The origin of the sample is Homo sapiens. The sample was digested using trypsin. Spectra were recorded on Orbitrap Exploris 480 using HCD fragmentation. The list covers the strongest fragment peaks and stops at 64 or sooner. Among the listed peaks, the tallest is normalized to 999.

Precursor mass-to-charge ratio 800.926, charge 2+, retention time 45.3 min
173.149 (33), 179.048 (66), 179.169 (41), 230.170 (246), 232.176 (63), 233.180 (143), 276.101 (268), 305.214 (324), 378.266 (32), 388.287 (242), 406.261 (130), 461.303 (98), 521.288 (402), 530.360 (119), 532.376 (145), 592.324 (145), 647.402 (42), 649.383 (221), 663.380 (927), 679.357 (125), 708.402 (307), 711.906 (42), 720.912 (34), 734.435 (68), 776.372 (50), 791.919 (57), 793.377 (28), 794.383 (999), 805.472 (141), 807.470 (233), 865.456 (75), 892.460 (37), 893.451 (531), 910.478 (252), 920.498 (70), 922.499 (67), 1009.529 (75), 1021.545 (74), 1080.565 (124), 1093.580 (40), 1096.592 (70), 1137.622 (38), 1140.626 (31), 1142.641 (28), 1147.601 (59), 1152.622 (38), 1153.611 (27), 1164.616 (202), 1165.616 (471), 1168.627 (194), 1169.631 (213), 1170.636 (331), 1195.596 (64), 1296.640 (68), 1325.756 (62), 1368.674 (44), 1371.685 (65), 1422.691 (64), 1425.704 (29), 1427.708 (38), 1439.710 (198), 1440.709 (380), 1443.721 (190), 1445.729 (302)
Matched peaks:
179.048	y1
276.101	y2
708.402	y3
807.470	y4
922.499	y5
1009.529	y6
1080.565	y7
1195.596	y8
406.261	b1
521.288	b2
592.324	b3
679.357	b4
794.383	b5
893.451	b6
1325.756	b7
663.380	b7 2+
711.906	b8 2+
776.372	b5-H2O
378.266	a1
865.456	a6
791.919	precursor-H2O 2+
530.360	int. K[TMTpro]P
532.376	int. VK[TMTpro]
647.402	int. DVK[TMTpro]
734.435	int. SDVK[TMTpro]
305.214	whole tag
Possible peptides:
1. [TMTpro]-TDASDVK[TMTpro]PC[Carbamidomethyl]: 0.99
Molecular formula: C55[13C]14H115N13[15N]4O23S; Backbone bonds with an ion: 8 of 8; Precursor neutral mass: 1599.837 Da; Order taken from the database: none